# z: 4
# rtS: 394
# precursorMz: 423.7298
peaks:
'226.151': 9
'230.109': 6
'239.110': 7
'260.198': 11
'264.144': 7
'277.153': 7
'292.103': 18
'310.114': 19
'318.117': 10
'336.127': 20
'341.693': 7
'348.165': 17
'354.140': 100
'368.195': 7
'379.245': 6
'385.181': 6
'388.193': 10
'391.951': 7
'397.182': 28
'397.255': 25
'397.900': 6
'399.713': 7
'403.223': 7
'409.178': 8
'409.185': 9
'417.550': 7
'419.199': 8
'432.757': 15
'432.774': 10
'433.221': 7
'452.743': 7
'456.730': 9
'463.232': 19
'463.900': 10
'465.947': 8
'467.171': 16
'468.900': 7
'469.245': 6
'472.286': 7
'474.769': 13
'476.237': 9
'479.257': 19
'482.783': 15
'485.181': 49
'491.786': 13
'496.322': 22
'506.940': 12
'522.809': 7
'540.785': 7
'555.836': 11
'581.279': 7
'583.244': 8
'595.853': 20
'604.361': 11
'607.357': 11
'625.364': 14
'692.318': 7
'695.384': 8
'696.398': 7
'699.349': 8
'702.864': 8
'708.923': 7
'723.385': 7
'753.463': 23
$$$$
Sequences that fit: {"HTDMPKTQKEVHLK": "99%"}
Calculated monoisotopic mass: 1690.8825 Da
Share of listed intensity explained: 52%
Cleavages seen: 10 of 13
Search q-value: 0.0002
Protein's organism: Mus musculus
Observed mass: 1690.890 Da
Order taken from the database: H1-T2, T7-Q8, L13-K14
Labelled peaks:
  239.11 b2
  260.20 y2
  336.13 b3-H2O
  354.14 b3
  379.25 y3-H2O
  397.18 b7-H2O++
  397.26 y3
  467.17 b4-H2O
  479.26 internal EVHL
  482.78 y8-H2O++
  485.18 b4
  491.79 y8++
  496.32 y4
  555.84 y9++
  595.85 y10-NH3++
  604.36 y10++
  607.36 y5-H2O
  625.36 y5
  692.32 b6-H2O
  753.46 y6

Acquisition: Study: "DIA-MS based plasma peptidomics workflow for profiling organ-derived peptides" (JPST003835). The sample was obtained from Mus musculus. Sample details: material: kidney; extract: endogenous peptide extract. No protease was used to prepare these peptides. The measurements were made on timsTOF HT.